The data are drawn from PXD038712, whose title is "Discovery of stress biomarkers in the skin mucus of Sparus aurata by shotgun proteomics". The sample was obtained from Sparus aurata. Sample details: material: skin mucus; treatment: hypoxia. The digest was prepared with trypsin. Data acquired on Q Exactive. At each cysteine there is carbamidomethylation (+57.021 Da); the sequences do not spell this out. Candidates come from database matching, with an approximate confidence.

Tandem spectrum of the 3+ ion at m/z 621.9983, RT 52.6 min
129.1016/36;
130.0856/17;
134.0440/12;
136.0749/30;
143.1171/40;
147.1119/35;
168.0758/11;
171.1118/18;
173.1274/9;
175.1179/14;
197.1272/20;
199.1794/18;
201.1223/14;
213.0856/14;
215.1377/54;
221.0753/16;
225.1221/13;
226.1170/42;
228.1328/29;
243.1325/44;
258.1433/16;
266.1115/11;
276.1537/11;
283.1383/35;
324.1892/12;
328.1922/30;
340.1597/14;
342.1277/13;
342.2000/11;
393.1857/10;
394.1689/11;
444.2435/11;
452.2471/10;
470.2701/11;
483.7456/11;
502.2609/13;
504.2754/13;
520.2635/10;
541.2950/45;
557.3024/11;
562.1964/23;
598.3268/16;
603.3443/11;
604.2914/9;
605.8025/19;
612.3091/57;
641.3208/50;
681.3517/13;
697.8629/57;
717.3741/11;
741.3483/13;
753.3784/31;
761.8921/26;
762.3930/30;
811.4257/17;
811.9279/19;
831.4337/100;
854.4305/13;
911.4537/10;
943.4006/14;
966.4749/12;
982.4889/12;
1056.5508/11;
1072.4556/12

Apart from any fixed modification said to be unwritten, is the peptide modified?
No, nothing to report.

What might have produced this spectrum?
ELVQIAGRPTEEPPAEK
Probability: 99%

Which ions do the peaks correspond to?
y_1 = 147.1119, y_2 = 276.1537, y_4 = 444.2435, y_5 = 541.2950, y_11(2+) = 605.8025, y_12(2+) = 641.3208, y_13(2+) = 697.8629, y_14(2+) = 761.8921, y_15(2+) = 811.4257, b_2 = 243.1325, b_3 = 342.2000, y_1-H2O = 129.1016, y_1-NH3 = 130.0856, y_2-H2O = 258.1433, y_14-NH3(2+) = 753.3784, b_2-H2O = 225.1221, b_3-H2O = 324.1892, b_4-H2O = 452.2471, a_2 = 215.1377, y_14(2+)+i = 762.3930, y_15(2+)+i = 811.9279

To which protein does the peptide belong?
Protein phosphatase 1G (PPM1G, A0A671YMP4), residues 110 to 126.

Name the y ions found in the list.
y1, y2, y4, y5, y11, y12, y13, y14 and y15.

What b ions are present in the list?
b2 and b3.